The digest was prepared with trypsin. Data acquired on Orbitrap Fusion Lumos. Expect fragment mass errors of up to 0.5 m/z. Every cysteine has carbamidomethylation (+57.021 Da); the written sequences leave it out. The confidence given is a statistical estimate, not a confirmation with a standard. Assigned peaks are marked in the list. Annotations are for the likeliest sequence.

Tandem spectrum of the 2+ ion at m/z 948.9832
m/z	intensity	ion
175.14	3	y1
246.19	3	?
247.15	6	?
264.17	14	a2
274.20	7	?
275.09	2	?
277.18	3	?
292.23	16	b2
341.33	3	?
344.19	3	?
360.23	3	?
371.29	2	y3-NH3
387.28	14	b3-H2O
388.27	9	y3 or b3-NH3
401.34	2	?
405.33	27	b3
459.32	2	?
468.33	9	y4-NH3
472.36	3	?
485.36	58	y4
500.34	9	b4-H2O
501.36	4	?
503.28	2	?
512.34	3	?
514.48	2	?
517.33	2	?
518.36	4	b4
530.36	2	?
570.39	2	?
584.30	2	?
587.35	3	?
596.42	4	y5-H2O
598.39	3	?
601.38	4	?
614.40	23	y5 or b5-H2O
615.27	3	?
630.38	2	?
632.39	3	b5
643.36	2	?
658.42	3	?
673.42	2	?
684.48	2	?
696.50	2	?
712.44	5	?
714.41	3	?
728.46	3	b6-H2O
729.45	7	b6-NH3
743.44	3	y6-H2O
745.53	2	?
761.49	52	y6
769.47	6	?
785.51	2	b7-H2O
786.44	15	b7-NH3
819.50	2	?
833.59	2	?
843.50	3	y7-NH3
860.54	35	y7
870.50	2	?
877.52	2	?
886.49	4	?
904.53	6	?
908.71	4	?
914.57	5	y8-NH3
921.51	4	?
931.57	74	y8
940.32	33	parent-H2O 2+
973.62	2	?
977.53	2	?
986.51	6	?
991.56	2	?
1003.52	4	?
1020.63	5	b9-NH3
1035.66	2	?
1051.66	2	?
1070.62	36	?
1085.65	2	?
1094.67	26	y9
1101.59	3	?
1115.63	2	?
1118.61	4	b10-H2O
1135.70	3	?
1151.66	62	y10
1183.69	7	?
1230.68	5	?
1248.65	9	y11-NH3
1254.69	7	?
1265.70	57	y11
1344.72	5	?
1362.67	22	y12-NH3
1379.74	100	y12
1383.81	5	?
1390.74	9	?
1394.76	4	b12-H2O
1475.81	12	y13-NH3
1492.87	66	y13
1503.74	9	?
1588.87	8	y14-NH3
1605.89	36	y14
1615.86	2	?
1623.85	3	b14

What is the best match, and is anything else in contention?
1. QYLLNNGYAVFEPNVR, 0.99

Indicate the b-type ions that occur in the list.
b2, b3, b4, b5 and b14.